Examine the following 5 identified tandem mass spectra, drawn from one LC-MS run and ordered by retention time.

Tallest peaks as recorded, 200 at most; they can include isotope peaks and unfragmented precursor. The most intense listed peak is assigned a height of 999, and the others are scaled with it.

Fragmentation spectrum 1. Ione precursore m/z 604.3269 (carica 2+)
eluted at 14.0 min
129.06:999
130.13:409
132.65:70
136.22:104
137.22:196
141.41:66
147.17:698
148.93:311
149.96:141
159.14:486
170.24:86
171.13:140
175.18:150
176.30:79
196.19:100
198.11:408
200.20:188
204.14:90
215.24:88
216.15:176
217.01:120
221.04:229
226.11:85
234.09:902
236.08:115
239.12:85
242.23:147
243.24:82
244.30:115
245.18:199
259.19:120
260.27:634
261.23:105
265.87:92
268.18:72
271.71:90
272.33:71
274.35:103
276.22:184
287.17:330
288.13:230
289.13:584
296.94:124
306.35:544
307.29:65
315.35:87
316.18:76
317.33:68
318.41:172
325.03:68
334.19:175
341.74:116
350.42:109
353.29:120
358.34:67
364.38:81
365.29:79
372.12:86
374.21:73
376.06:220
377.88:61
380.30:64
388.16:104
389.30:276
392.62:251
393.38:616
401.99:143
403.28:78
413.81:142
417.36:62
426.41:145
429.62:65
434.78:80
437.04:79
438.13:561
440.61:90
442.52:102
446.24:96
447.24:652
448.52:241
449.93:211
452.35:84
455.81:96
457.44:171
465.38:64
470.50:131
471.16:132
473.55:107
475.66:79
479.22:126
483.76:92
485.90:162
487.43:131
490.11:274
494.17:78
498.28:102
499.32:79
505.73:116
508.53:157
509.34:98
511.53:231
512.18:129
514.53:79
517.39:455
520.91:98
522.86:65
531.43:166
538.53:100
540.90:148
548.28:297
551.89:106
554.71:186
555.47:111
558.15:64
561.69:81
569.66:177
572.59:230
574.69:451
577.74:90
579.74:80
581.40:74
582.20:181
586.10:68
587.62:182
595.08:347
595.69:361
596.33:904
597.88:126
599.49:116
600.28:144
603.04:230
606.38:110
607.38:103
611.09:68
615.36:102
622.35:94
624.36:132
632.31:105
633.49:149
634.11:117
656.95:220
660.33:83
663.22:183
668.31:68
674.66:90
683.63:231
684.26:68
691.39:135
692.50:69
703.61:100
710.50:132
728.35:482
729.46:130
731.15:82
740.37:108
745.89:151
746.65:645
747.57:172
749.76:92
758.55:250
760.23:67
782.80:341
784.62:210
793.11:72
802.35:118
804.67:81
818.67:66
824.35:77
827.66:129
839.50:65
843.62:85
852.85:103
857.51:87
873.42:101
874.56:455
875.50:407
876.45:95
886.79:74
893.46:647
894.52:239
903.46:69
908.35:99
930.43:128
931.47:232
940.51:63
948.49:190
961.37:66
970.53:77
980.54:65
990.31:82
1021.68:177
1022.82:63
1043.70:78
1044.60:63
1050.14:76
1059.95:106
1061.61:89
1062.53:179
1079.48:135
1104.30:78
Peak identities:
ion	m/z
y1	147.17
y6	746.65
y2	260.27
y7(2+)	438.13
a2	306.35
y7	874.56
y4	517.39
precursor-H2O(2+)	595.69
y3	389.30
b7-NH3	931.47
b7	948.49
y8	1021.68
b2	334.19
y6 isotope	747.57
y2-H2O	242.23
b5	691.39
b8	1061.61
b5 isotope	692.50
y8 isotope	1022.82
Proposed peptides:
* WFKNDKEIK [0.99]
PTMs: none
Chemical formula: C57H86N14O15
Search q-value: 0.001
Neutral mass: 1206.639 Da

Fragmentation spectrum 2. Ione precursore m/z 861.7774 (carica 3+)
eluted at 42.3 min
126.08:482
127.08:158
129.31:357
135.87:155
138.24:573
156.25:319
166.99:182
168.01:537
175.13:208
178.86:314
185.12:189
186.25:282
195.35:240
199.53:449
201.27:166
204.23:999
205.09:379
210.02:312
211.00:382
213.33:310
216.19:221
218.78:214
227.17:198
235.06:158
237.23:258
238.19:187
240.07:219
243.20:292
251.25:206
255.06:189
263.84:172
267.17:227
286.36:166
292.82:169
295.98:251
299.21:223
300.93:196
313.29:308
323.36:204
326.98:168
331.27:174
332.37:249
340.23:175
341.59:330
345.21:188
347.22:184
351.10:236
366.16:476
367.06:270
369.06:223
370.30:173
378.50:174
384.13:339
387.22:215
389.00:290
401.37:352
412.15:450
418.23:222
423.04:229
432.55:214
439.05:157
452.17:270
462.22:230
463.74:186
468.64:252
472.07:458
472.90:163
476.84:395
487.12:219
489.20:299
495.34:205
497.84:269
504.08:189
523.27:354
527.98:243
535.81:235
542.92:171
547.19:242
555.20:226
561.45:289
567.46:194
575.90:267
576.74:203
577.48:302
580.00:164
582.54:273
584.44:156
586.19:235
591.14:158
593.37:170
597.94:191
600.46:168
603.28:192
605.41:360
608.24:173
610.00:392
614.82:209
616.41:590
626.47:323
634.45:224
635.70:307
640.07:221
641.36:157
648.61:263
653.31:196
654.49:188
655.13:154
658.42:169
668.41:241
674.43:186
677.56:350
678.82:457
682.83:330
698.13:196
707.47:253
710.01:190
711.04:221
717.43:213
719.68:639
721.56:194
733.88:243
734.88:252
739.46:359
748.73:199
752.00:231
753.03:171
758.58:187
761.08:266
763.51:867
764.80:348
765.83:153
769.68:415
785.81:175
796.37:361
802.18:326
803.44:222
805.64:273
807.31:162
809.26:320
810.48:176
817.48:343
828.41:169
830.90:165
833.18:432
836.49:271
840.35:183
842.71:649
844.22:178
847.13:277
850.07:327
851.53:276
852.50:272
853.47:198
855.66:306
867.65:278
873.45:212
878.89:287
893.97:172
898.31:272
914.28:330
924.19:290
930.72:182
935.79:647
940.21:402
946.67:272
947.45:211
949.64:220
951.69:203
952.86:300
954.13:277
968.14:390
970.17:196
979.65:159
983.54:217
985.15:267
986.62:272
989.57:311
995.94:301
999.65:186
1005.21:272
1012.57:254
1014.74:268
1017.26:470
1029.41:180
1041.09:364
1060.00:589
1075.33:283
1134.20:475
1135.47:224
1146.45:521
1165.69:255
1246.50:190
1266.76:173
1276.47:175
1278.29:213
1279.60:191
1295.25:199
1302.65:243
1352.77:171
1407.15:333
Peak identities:
ion	m/z
b12(2+)	719.68
y10	1146.45
b4	412.15
b8(2+)	476.84
b10(2+)	605.41
y7	817.48
y4	489.20
y16(2+)	954.13
b17(2+)	1012.57
y13(2+)	752.00
b3	299.21
y3	418.23
y1	175.13
Proposed peptides:
* KAVIQHFQEKVESLEQEAANER [0.95]
PTMs: none
Chemical formula: C111H179N33O38
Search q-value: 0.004
Neutral mass: 2582.310 Da

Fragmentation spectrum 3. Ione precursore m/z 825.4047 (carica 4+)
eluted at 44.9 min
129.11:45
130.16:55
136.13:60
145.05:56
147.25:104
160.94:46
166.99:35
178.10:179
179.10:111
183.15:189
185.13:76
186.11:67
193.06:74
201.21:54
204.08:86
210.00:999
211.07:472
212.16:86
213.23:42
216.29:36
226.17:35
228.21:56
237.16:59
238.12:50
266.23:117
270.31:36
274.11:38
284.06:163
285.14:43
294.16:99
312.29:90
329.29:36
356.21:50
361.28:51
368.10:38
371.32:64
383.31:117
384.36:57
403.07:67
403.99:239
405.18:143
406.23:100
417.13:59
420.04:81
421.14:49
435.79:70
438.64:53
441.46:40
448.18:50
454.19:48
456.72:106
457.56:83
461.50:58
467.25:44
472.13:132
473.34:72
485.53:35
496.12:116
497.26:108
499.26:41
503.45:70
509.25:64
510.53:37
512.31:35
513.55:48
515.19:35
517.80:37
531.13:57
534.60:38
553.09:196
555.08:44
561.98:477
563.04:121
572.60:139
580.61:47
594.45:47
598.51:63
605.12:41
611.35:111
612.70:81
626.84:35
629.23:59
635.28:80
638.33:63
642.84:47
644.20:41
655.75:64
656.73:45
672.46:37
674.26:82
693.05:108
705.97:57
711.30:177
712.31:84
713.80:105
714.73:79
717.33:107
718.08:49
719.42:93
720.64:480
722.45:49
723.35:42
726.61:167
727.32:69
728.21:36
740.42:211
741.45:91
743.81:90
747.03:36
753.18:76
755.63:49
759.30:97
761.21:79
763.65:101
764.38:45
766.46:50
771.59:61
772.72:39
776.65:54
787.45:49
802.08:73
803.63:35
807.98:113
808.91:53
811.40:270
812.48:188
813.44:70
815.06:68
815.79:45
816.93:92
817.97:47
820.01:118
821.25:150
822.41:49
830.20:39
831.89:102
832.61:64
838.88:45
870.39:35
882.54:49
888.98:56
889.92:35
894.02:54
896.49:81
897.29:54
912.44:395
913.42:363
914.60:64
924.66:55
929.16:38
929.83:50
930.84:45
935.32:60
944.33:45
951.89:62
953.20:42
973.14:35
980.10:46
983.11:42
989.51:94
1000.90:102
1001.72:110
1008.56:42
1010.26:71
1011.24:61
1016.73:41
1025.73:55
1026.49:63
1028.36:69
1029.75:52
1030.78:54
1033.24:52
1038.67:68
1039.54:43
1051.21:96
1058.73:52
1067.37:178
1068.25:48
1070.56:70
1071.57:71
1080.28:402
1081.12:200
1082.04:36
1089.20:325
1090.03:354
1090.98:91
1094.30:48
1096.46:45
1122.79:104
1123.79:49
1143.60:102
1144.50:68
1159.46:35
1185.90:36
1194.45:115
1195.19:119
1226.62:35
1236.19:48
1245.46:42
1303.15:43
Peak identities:
ion	m/z
y10(2+)	561.98
y8	912.44
b20(2+)	1089.20
y7	811.40
y6	740.42
b20(3+)	726.61
y2	284.06
y3	383.31
y5	611.35
y8(2+)	456.72
b10	1143.60
b15(2+)	831.89
b18-H2O(2+)	1000.90
y6 isotope	741.45
b9	1028.36
b10 isotope	1144.50
b6	638.33
b2	145.05
Proposed peptides:
* SGLDHKFQDDPDGLHQLDGTPLTAEDIVHK [0.99]
PTMs: none
Chemical formula: C143H220N40O50
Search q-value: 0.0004
Neutral mass: 3297.590 Da

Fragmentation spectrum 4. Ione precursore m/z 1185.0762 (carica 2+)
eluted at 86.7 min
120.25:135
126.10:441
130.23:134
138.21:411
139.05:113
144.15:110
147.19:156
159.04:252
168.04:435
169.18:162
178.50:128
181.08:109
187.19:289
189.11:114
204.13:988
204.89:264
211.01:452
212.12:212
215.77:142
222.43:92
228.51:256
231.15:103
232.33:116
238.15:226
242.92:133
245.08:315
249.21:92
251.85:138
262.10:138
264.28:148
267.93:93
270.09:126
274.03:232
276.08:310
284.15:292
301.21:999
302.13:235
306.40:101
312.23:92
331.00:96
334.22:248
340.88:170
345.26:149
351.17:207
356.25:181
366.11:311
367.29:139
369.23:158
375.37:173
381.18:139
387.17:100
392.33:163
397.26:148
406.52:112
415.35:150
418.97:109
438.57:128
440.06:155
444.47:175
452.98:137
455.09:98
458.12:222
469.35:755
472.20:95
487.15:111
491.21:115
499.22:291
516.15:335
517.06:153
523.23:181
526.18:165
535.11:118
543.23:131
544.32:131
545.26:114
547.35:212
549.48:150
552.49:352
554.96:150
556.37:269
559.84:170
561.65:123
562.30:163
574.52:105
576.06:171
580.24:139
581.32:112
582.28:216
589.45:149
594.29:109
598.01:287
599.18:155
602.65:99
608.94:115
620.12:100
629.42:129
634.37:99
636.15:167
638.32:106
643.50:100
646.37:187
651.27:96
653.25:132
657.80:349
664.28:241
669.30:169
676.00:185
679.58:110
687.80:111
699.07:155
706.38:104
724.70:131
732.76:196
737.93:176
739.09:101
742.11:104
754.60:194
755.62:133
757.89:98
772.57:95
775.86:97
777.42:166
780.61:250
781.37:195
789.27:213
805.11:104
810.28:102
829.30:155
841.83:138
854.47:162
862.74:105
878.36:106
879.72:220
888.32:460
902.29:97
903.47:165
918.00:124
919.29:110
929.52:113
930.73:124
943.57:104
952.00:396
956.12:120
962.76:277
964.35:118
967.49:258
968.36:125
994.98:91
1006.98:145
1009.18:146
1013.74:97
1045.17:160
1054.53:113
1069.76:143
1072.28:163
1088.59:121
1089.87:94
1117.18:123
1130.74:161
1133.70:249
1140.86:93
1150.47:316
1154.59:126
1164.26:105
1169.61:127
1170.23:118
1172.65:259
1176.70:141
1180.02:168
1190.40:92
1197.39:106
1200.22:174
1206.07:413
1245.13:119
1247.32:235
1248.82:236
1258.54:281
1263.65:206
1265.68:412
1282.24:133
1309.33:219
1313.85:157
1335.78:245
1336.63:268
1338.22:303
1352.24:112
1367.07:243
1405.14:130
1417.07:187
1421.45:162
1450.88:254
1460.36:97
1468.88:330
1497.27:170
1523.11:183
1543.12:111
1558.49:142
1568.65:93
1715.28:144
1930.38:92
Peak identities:
ion	m/z
y3	301.21
y2	204.13
y5	469.35
b2	187.19
y12	1172.65
y14	1450.88
a2	159.04
b3	334.22
y13	1335.78
a6	664.28
y6	582.28
b7-NH3	789.27
y1	147.19
imm. F	120.25
b5-H2O	543.23
a10	1169.61
y10	930.73
b8	919.29
b10	1197.39
Proposed peptides:
* GEFNLMNLDYEISFGGIPAPGK [0.90]
PTMs: none
Chemical formula: C108H161N25O33S
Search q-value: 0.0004
Neutral mass: 2368.138 Da

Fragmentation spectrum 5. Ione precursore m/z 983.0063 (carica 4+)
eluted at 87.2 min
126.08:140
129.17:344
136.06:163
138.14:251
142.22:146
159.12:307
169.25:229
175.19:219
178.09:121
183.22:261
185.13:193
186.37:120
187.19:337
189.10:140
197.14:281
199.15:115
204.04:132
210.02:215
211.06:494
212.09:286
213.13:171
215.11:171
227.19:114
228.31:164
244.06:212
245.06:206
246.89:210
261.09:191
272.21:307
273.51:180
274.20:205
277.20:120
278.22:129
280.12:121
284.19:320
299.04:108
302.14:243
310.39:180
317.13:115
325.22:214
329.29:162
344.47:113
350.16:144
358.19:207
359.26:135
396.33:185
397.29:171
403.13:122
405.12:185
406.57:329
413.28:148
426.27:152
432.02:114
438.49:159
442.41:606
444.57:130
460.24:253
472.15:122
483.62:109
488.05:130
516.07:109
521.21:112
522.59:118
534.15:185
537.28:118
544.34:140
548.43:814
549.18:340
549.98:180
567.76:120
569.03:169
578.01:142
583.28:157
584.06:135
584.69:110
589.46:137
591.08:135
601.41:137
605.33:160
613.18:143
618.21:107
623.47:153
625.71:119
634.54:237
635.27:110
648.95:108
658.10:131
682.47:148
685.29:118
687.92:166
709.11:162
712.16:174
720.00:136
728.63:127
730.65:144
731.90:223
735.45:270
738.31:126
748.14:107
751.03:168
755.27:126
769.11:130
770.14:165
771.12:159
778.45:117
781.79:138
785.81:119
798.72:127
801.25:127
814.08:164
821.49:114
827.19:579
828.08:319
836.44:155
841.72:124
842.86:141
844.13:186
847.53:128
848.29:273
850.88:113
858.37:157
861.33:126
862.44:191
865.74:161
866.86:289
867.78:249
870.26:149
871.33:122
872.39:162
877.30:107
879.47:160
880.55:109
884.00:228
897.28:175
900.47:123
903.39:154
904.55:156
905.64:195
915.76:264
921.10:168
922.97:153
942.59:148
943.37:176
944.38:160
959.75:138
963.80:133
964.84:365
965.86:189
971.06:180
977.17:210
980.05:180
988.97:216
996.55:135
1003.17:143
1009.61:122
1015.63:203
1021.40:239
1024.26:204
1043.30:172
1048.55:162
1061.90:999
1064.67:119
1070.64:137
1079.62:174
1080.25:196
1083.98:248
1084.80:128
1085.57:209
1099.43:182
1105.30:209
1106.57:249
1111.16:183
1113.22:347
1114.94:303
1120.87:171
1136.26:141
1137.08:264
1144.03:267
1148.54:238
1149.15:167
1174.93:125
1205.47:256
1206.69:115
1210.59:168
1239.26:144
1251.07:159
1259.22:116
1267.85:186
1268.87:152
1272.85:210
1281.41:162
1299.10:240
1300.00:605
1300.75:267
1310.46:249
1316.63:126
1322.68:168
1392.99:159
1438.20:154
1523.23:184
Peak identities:
ion	m/z
y10(2+)	548.43
y8(2+)	442.41
a2	187.19
y7(2+)	406.57
b3-H2O	284.19
y2	272.21
imm. W	159.12
y21(2+)	1137.08
b3	302.14
y1	175.19
a3	274.20
y18(2+)	1015.63
y20(2+)	1079.62
b2	215.11
y11	1210.59
imm. Y	136.06
y4	472.15
Proposed peptides:
* ITSWMEPIVKFPGAVDGATYILVMVDPDAPSRAEPR [0.99]
PTMs: none
Chemical formula: C178H278N44O52S2
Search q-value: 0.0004
Neutral mass: 3927.996 Da

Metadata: The sample comes from Homo sapiens. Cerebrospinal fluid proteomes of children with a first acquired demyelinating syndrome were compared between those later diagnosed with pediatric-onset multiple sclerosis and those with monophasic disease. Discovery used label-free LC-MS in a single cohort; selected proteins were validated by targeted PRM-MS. Experimental condition: material: cerebrospinal fluid; time: first demyelinating attack. Protease: trypsin. Spectrometer: Orbitrap Fusion. Fragment tolerance: 0.5 m/z.